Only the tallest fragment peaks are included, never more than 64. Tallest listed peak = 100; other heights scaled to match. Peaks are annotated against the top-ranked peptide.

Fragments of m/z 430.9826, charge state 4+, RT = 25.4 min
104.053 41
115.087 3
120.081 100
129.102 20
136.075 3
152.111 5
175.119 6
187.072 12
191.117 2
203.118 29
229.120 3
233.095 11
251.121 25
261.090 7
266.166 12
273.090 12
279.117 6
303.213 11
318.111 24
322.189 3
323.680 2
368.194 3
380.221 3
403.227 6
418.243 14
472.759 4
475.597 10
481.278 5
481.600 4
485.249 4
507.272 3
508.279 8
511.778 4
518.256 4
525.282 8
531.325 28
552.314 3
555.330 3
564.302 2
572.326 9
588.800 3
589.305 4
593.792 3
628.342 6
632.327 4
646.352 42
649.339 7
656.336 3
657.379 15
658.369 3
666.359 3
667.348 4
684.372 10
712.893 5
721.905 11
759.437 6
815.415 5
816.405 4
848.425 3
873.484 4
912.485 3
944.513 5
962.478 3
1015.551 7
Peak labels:
Imm-M 104.053
Imm-F 120.081
y1-H2O 129.102
y2++ 152.111
internal EG 187.072
internal ID 229.120
internal ME-CO 233.095
a2 251.121
internal ME 261.090
y4++ 266.166
b2 279.117
y2 303.213
internal MEG 318.111
y5++ 323.680
y6++ 380.221
y3 418.243
y8++ 472.759
y13+++ 481.600
y9++ 508.279
y14+++ 525.282
y4 531.325
y10++ 572.326
y5-H2O 628.342
y5 646.352
y12++ 657.379
y13-H2O++ 712.893
y13++ 721.905
y6 759.437
b8 848.425
y7 873.484
y8 944.513
b9 962.478
y9 1015.551
Match: FMEGLKAANIDLDRK - almost certain, 99%
Modifications: none | Molecular formula: C75H125N21O23S | Bond coverage: 12 of 14 | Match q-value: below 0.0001 | Protein: Large ribosomal subunit protein bL20 (rplT, B2ULJ1) | Residues: 79-93 | Precursor neutral mass: 1719.901 Da | Stretches of unproven order: G4-L5, R14-K15

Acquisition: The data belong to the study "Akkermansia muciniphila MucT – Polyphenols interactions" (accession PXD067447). This one is from Akkermansia muciniphila ATCC BAA-835. Experimental condition: strain: MucT (ATCC BAA-835); material: cells; medium: basal medium; treatment: vehicle control; time: 21 h. enzyme=trypsin. Precursors were fragmented using HCD; instrument: Orbitrap Exploris 480.